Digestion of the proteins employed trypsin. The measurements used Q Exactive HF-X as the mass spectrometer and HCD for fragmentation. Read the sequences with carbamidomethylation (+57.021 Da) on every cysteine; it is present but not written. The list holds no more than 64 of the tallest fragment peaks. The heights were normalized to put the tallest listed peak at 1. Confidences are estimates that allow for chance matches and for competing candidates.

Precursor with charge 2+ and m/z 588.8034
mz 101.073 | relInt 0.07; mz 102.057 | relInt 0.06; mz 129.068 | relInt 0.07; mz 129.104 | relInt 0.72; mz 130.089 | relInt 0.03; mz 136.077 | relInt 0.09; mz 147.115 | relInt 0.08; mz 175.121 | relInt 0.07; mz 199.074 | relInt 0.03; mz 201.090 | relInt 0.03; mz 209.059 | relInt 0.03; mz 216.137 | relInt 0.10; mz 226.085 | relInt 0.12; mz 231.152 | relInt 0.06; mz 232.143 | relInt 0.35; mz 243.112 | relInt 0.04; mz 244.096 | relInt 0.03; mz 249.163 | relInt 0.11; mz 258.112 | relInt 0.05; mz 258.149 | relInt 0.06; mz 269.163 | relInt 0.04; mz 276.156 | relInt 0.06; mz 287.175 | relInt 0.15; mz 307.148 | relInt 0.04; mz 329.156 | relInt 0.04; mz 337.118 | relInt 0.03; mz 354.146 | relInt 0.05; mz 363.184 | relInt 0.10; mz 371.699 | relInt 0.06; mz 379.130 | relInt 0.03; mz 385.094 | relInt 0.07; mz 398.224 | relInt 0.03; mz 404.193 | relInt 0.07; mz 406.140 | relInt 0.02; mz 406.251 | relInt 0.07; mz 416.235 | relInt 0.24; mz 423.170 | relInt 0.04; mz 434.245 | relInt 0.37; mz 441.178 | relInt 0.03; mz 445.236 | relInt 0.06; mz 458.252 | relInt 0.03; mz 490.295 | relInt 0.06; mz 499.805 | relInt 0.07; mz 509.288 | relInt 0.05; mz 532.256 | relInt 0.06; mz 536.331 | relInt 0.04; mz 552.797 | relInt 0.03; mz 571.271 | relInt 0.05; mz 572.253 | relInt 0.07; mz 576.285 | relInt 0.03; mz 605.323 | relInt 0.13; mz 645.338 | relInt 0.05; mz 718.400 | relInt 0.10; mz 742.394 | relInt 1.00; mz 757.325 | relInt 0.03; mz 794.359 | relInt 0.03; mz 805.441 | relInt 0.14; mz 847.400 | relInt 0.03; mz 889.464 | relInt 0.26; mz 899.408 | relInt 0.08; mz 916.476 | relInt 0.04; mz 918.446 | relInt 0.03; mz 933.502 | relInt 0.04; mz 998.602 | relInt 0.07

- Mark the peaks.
  immonium Q at 101.073, a1 at 102.057, y1-H2O at 129.104, y1-NH3 at 130.089, y1 at 147.115, b2-H2O at 226.085, b2 at 244.096, y2-H2O at 258.149, y2 at 276.156, b3-H2O at 354.146, b4-H2O at 441.178, y8-H2O^2 at 458.252, y4 at 490.295, y5 at 605.323, y7 at 805.441, y8-NH3 at 916.476, y8 at 933.502

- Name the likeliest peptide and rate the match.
  ENQSLDTIEK (90%)

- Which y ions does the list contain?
  y1, y2, y4, y5, y7 and y8.

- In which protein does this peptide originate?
  GTP diphosphokinase (RAK27_05020, A0AAW9JR63, Carnobacterium maltaromaticum), residues 564 to 573.

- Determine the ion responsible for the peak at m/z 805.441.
  Peak m/z 805.441 -> y7: the last 7 residues (SLDTIEK), charge 1+.

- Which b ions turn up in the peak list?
  b2.